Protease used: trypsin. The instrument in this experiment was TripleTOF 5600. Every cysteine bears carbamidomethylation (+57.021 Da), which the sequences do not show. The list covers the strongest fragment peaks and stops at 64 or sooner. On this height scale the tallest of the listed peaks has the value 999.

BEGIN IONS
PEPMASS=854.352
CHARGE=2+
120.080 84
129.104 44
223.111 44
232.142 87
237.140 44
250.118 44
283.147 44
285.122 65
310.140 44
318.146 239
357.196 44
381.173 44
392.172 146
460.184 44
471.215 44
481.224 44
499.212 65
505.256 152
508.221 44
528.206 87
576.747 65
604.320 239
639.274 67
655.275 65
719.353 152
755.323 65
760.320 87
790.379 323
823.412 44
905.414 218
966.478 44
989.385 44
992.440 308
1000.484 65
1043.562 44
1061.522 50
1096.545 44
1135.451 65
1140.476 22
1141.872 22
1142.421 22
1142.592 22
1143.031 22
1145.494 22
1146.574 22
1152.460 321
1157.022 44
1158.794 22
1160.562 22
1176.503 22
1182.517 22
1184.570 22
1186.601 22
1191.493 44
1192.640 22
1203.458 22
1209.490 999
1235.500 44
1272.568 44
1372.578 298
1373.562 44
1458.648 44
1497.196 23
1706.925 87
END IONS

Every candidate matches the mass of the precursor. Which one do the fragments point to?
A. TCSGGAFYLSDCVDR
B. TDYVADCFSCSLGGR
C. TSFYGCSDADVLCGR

Option C, TSFYGCSDADVLCGR.

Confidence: probable, 90%
What each peak is: [(1209.490, "y11+"), (790.379, "y7+"), (1152.460, "y10+"), (992.440, "y9+"), (1372.578, "y12+"), (318.146, "b3-H2O+"), (604.320, "y5+"), (905.414, "y8+"), (505.256, "y4+"), (719.353, "y6+"), (392.172, "y3+"), (232.142, "y2+"), (760.320, "y13++"), (120.080, "F immonium"), (499.212, "b4+"), (576.747, "y10++"), (1135.451, "y10-NH3+"), (989.385, "b9+"), (1191.493, "y11-H2O+"), (1203.458, "b11+")]